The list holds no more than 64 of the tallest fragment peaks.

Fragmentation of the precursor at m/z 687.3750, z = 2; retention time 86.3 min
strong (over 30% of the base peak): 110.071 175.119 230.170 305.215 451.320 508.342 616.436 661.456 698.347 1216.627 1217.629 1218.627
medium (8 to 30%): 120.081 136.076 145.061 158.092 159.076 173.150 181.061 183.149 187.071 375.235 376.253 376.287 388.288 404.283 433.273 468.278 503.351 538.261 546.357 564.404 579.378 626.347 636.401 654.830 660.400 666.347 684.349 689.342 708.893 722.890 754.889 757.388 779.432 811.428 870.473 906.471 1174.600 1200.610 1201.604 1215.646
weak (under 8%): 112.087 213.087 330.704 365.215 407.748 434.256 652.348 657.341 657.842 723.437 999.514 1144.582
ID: (+304.21)-YTGMLETVR
ID confidence: highly likely
Mods: a TMTpro tag on the N-terminus | Calculated monoisotopic mass: 1372.7345 Da | Intensity explained: 16% | Bonds covered: 6 of 8 | Neutral mass: 1372.735 Da
Ion assignments:
- 112.087: imm R-NH3
- 136.076: imm Y
- 158.092: y1-NH3
- 175.119: y1
- 305.215: tag ion
- 375.235: y3
- 468.278: b1
- 626.347: b3
- 757.388: b4
- 870.473: b5
- 906.471: y8
- 999.514: b6

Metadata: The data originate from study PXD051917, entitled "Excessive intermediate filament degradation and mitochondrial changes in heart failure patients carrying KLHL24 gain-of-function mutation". Organism: Homo sapiens. enzyme=trypsin. The instrument in this experiment was Orbitrap Exploris 480; ions were fragmented by HCD.